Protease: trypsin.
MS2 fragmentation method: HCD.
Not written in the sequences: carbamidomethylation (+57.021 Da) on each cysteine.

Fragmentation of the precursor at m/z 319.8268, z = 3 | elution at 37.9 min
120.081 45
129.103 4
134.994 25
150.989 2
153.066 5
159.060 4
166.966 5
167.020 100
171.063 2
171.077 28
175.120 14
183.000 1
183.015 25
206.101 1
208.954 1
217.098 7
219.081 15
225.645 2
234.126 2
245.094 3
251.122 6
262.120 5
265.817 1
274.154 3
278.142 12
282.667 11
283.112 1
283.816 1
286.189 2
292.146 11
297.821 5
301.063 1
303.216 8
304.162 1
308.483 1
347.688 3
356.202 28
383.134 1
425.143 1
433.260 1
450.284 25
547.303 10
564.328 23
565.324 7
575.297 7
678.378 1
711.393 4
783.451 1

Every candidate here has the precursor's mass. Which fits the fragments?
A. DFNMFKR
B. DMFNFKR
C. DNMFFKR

Chosen: B (DMFNFKR). The b and y ion matches total 4 for A, 8 for B and 4 for C.

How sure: almost certain, 99%
Fragment ions: [(120.081, "imm(F)"), (175.120, "y1"), (219.081, "a2"), (225.645, "y3²⁺"), (234.126, "int FN-CO"), (262.120, "int FN"), (274.154, "y4-NH3²⁺"), (282.667, "y4²⁺"), (286.189, "y2-NH3"), (303.216, "y2"), (347.688, "y5-NH3²⁺"), (356.202, "y5²⁺"), (433.260, "y3-NH3"), (450.284, "y3"), (547.303, "y4-NH3"), (564.328, "y4"), (711.393, "y5")]